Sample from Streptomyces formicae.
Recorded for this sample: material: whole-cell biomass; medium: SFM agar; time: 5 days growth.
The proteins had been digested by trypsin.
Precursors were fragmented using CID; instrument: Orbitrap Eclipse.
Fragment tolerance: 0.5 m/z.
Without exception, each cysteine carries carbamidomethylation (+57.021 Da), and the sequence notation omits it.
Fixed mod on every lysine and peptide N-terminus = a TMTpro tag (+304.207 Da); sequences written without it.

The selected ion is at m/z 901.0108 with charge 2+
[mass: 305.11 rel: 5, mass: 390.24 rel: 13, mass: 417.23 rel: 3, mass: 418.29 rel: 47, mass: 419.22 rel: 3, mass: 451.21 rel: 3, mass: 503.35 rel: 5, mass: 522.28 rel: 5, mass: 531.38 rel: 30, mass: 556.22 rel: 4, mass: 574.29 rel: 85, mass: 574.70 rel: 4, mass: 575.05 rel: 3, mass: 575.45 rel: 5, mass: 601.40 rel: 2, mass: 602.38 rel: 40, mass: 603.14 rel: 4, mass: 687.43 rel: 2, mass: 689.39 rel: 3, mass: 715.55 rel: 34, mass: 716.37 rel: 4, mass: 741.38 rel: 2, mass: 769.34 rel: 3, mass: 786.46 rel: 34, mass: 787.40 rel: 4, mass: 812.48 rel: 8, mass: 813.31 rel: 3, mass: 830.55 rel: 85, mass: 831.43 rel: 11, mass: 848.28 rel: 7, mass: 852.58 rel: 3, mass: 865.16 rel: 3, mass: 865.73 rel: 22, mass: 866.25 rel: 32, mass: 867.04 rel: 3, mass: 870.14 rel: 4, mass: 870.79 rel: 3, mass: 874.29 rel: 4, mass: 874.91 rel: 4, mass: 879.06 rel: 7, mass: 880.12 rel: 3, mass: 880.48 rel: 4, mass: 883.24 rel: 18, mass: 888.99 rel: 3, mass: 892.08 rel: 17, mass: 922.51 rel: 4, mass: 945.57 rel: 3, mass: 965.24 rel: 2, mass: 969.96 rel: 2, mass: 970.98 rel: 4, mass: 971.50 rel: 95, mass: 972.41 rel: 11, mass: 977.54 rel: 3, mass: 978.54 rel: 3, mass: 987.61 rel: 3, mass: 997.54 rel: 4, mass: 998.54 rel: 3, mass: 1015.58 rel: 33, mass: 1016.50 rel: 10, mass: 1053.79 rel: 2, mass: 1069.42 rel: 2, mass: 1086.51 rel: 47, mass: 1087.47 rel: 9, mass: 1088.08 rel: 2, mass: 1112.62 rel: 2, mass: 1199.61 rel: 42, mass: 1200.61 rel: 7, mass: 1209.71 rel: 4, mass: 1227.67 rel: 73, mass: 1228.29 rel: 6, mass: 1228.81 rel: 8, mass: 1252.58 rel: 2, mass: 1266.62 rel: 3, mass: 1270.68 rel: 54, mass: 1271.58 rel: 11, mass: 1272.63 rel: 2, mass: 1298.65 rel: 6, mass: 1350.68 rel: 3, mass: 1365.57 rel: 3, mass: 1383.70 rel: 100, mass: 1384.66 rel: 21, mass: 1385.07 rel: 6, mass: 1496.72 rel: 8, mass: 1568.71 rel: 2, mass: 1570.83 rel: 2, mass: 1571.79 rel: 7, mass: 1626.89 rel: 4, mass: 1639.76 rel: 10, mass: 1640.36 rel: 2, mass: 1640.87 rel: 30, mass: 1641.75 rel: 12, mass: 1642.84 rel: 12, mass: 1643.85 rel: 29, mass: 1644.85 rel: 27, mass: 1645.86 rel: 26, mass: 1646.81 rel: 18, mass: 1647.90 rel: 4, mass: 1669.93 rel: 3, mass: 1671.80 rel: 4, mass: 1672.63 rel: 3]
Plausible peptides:
1) ILAIDANPDAGTLGR (confidence 99%)
Monoisotopic mass: 1800.0066 Da
Precursor error: +0.2 ppm
Bonds covered: 10 of 14
Matched peaks:
mz,ion
574.29,y6
689.39,y7 +D
786.46,y8 +P
971.50,y10 +AN
1086.51,y11 +D
1199.61,y12 +I
1270.68,y13 +A
1383.70,y14 +L
418.29,b1 +I
531.38,b2 +L
602.38,b3 +A
715.55,b4 +I
830.55,b5 +D
1015.58,b7 +AN
1112.62,b8 +P
1227.67,b9 +D
1298.65,b10 +A
1626.89,b14
769.34,y8-NH3
1069.42,y11-NH3
1252.58,y13-H2O
812.48,b5-H2O
997.54,b7-H2O
1209.71,b9-H2O
390.24,a1
687.43,a4
987.61,a7
892.08,prec-H2O^2
419.22,b1 isotope
716.37,b4 isotope
787.40,y8 isotope
813.31,b5-H2O isotope
831.43,b5 isotope
972.41,y10 isotope
1016.50,b7 isotope
1087.47,y11 isotope
1200.61,y12 isotope
1271.58,y13 isotope
1384.66,y14 isotope